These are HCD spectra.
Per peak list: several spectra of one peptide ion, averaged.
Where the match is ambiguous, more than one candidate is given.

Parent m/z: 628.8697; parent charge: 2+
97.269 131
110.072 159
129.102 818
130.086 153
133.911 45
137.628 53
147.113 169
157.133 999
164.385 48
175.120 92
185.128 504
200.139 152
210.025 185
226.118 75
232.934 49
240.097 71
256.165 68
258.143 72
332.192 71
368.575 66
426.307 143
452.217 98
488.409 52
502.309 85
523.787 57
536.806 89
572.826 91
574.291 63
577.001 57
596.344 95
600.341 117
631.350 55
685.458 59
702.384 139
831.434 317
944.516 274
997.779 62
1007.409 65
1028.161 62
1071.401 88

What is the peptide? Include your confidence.
IAKLEAEQARK
Assignment confidence: very high
Next best: none in contention

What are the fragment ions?
129.102 -> y1-H2O; 130.086 -> y1-NH3; 147.113 -> y1; 157.133 -> a2; 185.128 -> b2; 200.139 -> int. AK; 426.307 -> b4; 502.309 -> y4; 536.806 -> y9 2+; 631.350 -> y5; 702.384 -> y6; 831.434 -> y7; 944.516 -> y8

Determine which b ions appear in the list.
b2 and b4.

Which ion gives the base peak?
The ion a2 gives the peak at m/z 157.133; it corresponds to the first 2 residues (IA), charge 1+, minus CO.

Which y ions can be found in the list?
y1, y4, y5, y6, y7, y8 and y9.

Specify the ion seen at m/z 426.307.
It is b4 at m/z 426.307: the first 4 residues (IAKL), charge 1+.